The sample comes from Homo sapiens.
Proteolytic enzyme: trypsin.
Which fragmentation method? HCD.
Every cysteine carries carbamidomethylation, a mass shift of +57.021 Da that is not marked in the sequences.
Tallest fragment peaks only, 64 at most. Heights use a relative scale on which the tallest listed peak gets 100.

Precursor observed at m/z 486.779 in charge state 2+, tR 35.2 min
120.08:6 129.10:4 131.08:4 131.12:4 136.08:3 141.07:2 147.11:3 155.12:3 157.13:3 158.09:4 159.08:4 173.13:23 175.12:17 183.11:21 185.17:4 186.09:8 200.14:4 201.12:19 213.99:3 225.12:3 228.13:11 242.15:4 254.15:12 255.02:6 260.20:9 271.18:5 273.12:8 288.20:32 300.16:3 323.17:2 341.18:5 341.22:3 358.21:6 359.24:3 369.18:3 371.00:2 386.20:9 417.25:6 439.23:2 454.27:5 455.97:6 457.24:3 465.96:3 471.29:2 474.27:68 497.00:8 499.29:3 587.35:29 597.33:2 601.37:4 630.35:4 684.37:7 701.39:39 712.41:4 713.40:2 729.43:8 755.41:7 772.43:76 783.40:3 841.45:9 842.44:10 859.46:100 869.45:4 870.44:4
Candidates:
  ISANIGELR, 0.99
PTMs: none
Formula: C41H73N13O14
Calculated monoisotopic mass: 971.5400 Da
Intensity explained: 81%
Backbone bonds with an ion: 8 of 8
Residues whose order the peaks leave open: none
Matched peaks: 131.08 is internal SA-CO, 141.07 is internal SA-H2O, 158.09 is y1-NH3, 159.08 is internal SA, 173.13 is a2, 175.12 is y1, 183.11 is b2-H2O, 186.09 is internal AN, 200.14 is internal NI-CO, 201.12 is b2, 228.13 is internal NI, 254.15 is b3-H2O, 271.18 is y2-NH3, 273.12 is internal SAN, 288.20 is y2, 300.16 is internal IGE, 358.21 is a4, 369.18 is b4-NH3, 386.20 is b4, 417.25 is y3, 457.24 is y4-NH3, 471.29 is a5, 474.27 is y4, 499.29 is b5, 587.35 is y5, 684.37 is y6-NH3, 701.39 is y6, 755.41 is y7-NH3, 772.43 is y7, 841.45 is y8-H2O, 842.44 is y8-NH3, 859.46 is y8